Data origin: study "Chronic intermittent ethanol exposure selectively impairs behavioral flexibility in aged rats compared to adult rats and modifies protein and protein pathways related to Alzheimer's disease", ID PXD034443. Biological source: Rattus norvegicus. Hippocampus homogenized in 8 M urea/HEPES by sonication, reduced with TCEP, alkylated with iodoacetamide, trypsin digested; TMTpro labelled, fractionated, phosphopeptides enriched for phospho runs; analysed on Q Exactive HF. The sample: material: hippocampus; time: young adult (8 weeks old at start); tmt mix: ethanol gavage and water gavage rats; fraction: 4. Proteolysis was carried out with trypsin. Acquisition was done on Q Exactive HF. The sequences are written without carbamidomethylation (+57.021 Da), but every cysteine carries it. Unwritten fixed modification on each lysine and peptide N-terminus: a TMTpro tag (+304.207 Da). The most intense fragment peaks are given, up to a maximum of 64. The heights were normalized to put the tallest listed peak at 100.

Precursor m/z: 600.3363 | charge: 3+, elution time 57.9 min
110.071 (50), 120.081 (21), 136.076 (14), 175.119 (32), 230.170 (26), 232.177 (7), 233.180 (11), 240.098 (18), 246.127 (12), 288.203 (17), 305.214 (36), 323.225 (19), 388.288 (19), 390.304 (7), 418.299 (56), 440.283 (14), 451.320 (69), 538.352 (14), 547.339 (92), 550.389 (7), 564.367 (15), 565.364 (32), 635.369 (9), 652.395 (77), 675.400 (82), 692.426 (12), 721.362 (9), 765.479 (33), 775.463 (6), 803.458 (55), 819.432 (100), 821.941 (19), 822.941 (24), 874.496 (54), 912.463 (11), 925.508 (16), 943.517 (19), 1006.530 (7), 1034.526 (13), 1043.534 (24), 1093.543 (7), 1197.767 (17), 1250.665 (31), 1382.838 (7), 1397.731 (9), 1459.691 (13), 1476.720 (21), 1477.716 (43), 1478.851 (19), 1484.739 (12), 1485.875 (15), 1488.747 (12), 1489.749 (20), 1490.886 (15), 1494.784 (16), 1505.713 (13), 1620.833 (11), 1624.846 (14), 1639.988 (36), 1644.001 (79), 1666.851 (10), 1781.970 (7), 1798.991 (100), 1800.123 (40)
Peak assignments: 305.214 is intact tag, 390.304 is a_1, 418.299 is b_1, 451.320 is y_1, 547.339 is b_2, 565.364 is y_2, 635.369 is y_3-NH3, 652.395 is y_3, 675.400 is b_3, 765.479 is y_4, 775.463 is a_4, 803.458 is b_4, 874.496 is b_5, 925.508 is y_5, 1006.530 is a_6, 1034.526 is b_6, 1798.991 is precursor
Call: LEQQACLSNK
Confidence in the match: 99%
Not ruled out: nothing close
Molecular formula: C64[13C]14H133N17[15N]4O24S
Protein match: SPARC/osteonectin, cwcv and kazal like domains proteoglycan 2 (Spock2, A0ABK0M3A9)
Position in protein: 161-170
Organism: Rattus norvegicus